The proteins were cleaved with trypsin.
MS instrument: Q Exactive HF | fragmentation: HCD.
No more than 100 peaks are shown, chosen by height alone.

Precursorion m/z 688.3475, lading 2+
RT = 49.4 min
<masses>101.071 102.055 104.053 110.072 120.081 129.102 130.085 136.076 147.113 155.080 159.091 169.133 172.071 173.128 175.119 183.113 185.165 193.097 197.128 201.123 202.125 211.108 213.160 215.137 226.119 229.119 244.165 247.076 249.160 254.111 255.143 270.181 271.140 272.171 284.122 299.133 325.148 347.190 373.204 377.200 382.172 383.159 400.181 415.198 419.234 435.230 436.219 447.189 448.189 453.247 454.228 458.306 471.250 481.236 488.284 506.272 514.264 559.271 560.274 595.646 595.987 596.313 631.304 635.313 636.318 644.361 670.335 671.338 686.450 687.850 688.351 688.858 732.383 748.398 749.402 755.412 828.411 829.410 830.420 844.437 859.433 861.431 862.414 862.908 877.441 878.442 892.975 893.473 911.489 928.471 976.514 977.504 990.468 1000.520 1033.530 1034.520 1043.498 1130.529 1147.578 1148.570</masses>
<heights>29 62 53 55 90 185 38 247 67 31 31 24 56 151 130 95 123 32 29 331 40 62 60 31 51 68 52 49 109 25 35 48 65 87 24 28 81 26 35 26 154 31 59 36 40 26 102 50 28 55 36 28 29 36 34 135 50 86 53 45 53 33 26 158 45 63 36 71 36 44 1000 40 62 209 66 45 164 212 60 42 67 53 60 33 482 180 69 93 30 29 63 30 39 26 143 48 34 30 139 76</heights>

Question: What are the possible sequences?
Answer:
#1 EVNGVEIESFPR - 99%

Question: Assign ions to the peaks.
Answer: 102.055 = a_1, 120.081 = imm. F, 172.071 = int(NG), 175.119 = y_1, 201.123 = a_2, 202.125 = a_2 13C, 211.108 = b_2-H2O, 229.119 = b_2, 255.143 = y_2-NH3, 271.140 = int(VNG), 272.171 = y_2, 325.148 = b_3-H2O, 382.172 = b_4-H2O, 383.159 = b_4-NH3, 400.181 = b_4, 481.236 = b_5-H2O, 506.272 = y_4, 635.313 = y_5, 636.318 = y_5 13C, 748.398 = y_6, 749.402 = y_6 13C, 859.433 = y_7-H2O, 877.441 = y_7, 878.442 = y_7 13C, 976.514 = y_8, 1033.530 = y_9, 1147.578 = y_10

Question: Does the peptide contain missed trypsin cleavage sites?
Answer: Zero.